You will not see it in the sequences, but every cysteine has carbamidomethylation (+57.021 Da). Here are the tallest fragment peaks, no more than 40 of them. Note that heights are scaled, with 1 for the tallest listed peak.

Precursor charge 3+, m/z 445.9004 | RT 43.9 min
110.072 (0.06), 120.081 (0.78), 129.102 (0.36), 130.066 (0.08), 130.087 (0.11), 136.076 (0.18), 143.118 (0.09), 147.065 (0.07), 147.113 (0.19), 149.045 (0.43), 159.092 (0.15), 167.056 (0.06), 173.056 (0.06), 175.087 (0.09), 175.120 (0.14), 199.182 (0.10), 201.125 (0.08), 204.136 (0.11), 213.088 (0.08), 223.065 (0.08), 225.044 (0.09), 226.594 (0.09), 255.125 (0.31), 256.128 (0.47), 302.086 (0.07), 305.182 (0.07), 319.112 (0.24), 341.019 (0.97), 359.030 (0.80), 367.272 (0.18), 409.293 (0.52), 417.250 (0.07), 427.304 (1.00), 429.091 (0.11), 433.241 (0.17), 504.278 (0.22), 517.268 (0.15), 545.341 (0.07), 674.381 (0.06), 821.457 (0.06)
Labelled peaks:
mz,ion
147.113,y1
204.136,y2
305.182,y3
433.241,y5
504.278,y6
129.102,y1-H2O
130.087,y1-NH3
120.081,imm(F)
Match: EEDLVFVAGATGK, highly likely, 90%
Elemental formula: C59H94N14O21
Theoretical neutral mass: 1334.6718 Da
Matched intensity: 22%
Bond coverage: 5 of 12
Precursor neutral mass: 1334.679 Da

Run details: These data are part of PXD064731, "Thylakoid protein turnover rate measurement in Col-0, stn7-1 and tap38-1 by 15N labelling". Source organism: Arabidopsis thaliana. The study asks how state transitions affect thylakoid protein turnover in Arabidopsis. In vivo 15N labelling was used to measure turnover rates in wild type Col-0 and in stn7-1 and tap38-1 knockout mutants, which are locked in State I and State II respectively. Only two wild-type runs, at labelling time points T0 and T1, are present here. Protease for the digest: trypsin. Run on Orbitrap Exploris 240, fragmented with HCD.